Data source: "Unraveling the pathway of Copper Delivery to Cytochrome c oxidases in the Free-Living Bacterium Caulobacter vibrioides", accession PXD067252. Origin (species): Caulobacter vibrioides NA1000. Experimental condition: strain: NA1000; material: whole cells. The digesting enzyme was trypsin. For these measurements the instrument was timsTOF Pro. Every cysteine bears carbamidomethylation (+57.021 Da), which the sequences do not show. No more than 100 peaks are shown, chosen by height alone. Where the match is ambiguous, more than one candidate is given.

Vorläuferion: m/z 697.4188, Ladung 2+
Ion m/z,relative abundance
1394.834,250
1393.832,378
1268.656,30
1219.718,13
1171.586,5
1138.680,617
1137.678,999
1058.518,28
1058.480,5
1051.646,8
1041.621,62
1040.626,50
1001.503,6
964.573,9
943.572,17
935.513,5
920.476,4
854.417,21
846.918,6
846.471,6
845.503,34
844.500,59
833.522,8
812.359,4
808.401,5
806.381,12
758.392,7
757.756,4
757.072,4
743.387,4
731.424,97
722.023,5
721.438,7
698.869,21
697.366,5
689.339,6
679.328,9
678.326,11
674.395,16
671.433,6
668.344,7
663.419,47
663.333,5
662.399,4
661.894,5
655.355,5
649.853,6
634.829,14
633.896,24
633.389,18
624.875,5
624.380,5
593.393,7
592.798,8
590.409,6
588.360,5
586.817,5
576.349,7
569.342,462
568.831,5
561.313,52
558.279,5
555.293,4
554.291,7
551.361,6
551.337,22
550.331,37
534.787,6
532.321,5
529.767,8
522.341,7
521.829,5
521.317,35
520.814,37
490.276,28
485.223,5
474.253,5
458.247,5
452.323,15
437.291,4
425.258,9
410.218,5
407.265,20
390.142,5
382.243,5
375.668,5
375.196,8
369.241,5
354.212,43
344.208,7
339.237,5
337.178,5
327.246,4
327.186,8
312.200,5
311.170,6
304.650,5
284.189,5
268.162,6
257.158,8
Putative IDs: {"AGKPPVLGLAFPAR": 0.99}
Modifications: none | Molecular formula: C66H108N18O15 | Calculated mass: 1392.8242 Da | Precursor error: -0.8 ppm | Cleavages seen: 11 of 13 | Organism: Caulobacter vibrioides | Neutral mass: 1392.823 Da | Residues whose order the peaks leave open: F11-A13
Peak assignments: y11 (1137.678), y11 13C (1138.680), y11(2+) (569.342), p (1393.832), p 13C (1394.834), y7 (731.424), y10 13C (1041.621), y8 (844.500), y5 (561.313), y10 (1040.626), b7 (663.419), b4 (354.212), y10(2+) (520.814), b6 (550.331), y10(2+) 13C (521.317), y8 13C (845.503), y4 (490.276), y12(2+) 13C (633.896), b6 13C (551.337), int(PPVL) (407.265), y12(2+) (633.389), y9 (943.572), y6 (674.395), b13 (1219.718), b9 (833.522), b3 (257.158), a6 (522.341), y13(2+) (661.894), b6-18 (532.321), y13(2+) 13C (662.399)